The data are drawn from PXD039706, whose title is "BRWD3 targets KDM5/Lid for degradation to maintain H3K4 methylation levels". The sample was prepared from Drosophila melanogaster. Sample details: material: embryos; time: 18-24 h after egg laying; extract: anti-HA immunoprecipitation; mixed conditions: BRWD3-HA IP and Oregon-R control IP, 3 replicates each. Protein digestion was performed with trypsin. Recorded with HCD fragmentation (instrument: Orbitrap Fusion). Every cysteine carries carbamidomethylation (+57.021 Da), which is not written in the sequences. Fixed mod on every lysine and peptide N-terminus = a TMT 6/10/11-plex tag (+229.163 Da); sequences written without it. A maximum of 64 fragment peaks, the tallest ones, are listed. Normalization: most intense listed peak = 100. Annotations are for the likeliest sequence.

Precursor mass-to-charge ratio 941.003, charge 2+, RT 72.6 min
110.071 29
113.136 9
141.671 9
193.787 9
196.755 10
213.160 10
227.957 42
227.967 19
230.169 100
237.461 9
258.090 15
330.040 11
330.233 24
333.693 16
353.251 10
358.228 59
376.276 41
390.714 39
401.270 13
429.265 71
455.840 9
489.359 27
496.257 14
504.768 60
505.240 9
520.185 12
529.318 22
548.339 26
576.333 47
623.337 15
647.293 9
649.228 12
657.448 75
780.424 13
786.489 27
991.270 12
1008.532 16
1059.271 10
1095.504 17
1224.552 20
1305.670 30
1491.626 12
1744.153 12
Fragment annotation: whole tag = 230.169; int PC = 258.090; a1 = 330.233; b1 = 358.228; y1 = 376.276; a2 = 401.270; b2 = 429.265; y2 = 489.359; int PCFD = 520.185; a3 = 548.339; b3 = 576.333; int PCFDE = 649.228; y4 = 657.448; y5 = 786.489; b7 = 1095.504; b8 = 1224.552; y9 = 1305.670
Call: QAFPCFDEPALK - 0.99
Chemical formula: C81[13C]8H135N17[15N]2O23S
Intensity explained: 59%
Bonds covered: 7 of 11
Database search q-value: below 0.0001
Precursor neutral mass: 1879.991 Da
Stretches of unproven order: P4-D7, P9-A10